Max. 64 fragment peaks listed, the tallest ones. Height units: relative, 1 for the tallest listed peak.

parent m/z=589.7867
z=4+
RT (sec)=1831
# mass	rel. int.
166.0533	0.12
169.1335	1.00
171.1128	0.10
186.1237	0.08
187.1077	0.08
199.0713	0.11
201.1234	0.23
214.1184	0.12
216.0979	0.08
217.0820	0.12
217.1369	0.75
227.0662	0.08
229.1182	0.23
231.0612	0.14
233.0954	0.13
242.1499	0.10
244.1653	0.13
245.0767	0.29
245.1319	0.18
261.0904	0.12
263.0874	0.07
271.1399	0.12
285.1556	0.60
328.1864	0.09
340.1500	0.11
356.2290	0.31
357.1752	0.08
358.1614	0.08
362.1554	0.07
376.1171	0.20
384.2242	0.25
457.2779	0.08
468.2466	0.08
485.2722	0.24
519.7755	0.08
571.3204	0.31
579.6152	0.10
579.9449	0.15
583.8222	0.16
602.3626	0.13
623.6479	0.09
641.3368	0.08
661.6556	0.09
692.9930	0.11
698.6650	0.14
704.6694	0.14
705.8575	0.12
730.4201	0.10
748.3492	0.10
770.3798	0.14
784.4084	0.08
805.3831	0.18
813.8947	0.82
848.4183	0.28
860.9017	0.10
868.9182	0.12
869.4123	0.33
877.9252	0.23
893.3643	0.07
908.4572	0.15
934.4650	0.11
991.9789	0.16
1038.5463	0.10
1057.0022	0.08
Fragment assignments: 217.1369 = a2, 245.1319 = b2, 340.1500 = internal EDL-H2O, 357.1752 = internal DLQ, 358.1614 = internal EDL, 376.1171 = internal MED, 519.7755 = y8^2, 583.8222 = y9^2, 602.3626 = y4, 641.3368 = y10^2, 661.6556 = y16^3, 704.6694 = y17^3, 705.8575 = y11^2, 730.4201 = y5, 748.3492 = y18^3, 770.3798 = y12^2, 805.3831 = y13-NH3^2, 813.8947 = y13^2, 868.9182 = y14-H2O^2, 869.4123 = y14-NH3^2, 877.9252 = y14^2, 934.4650 = y15^2, 991.9789 = y16^2, 1038.5463 = y8
Sequences that fit:
- LMEDLQSEEDKGNHQNK(+114.04)VK (medium)
- LMEDLQSEEDKGNHQNKVK(+114.04) (very low)
The doubt is over which residue is modified.
Protein match: Myosin-4 (unc-54, P02566)
Location: 1015-1033
Protein's organism: Caenorhabditis elegans
Neutral mass: 2355.118 Da

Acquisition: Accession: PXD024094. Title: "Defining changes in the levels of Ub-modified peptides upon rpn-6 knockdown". organism=Caenorhabditis elegans. Conditions of this sample: material: whole worms; genotype: wild type; time: day 5 of adulthood; extract: diGly (K-ε-GG) peptide enrichment; treatment: vector RNAi (control). Peptides were produced with trypsin as the protease. Precursors were fragmented using HCD; instrument: Q Exactive HF.